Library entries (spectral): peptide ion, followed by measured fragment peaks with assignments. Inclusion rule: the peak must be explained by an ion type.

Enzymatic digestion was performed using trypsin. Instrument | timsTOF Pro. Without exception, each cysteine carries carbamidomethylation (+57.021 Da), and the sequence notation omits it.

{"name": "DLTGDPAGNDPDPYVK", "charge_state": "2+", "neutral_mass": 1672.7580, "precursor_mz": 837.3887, "mz_values": [201.123,229.115,274.102,330.164,369.176,455.188,484.200,502.212,506.294,621.326,652.289,664.292,670.304,709.315,718.376,833.404,841.365,947.453,956.393,1004.464,1075.499,1076.504,1154.545,1168.471,1172.555,1287.581,1344.594,1345.605,1427.635,1445.649], "intensity_values": [5,3,3,10,2,7,8,9,30,2,4,2,9,1,43,5,3,5,3,25,5,5,3,2,100,7,3,3,7,20], "annotation": ["a2","b2","TGD internal","b3","b4-H2O","PAGND internal","b5-H2O","b5","y4","y5","b7-H2O","y13-NH3++","b7","b8-H2O","y6","y7","b9","y8","b10","y9","y10","y10 isotope","y11-H2O","b12","y11","y12","y13","y13 isotope","y14-H2O","y14"]}
Certainty: secure, 99%